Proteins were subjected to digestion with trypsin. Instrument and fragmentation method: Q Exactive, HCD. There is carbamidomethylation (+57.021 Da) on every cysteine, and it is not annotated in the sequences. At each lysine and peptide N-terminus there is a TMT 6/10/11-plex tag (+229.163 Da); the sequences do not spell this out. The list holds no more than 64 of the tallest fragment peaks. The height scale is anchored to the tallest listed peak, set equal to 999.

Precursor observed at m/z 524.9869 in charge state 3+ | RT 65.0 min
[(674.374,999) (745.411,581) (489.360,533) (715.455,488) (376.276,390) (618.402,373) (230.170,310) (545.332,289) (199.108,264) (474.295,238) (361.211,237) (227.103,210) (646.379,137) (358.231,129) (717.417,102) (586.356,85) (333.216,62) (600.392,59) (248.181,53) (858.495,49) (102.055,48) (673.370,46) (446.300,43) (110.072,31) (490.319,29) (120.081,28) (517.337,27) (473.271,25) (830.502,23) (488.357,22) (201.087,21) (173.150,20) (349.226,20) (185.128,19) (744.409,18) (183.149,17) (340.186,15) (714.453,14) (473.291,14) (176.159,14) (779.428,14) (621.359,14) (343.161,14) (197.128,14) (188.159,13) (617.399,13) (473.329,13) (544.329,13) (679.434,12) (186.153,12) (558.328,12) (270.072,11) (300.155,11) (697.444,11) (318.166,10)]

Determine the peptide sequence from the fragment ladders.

The precursor appears at m/z 524.9869 with charge 3+; its neutral mass is 1571.939 Da.

With water plus a proton (19.018) as the starting point, the y ladder from the C-terminus reads:
y1 376.276: +357.258 = K(+229.16)
y2 489.360: +113.084 = L/I
y3 618.402: +129.042 = E
y4 715.455: +97.053 = P
Remaining mass between the last y ion and MH+: 857.49 = an unread stretch

b series, N-terminal residue first, counted from a proton (1.007):
b1 361.211: +360.204 = M with the terminal +229.16
b2 474.295: +113.084 = L/I
b3 545.332: +71.037 = A
b4 674.374: +129.042 = E
b5 745.411: +71.037 = A
b6 858.495: +113.084 = L/I

The spectrum matches MIAEAIPELK, whose calculated mass is 1571.936 Da. Note that the steps do not separate L from I.

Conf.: secure, 99%
Assignments:
102.055 → immonium E
185.128 → int(IA)
199.108 → int(PE-CO)
201.087 → int(AE)
227.103 → int(PE)
230.170 → whole tag
333.216 → a1
340.186 → int(IPE)
349.226 → y4-H2O^2+
358.231 → y4^2+
361.211 → b1
376.276 → y1
446.300 → a2
474.295 → b2
489.360 → y2
517.337 → a3
545.332 → b3
600.392 → y3-H2O
618.402 → y3
646.379 → a4
674.374 → b4
697.444 → y4-H2O
715.455 → y4
717.417 → a5
745.411 → b5
830.502 → a6
858.495 → b6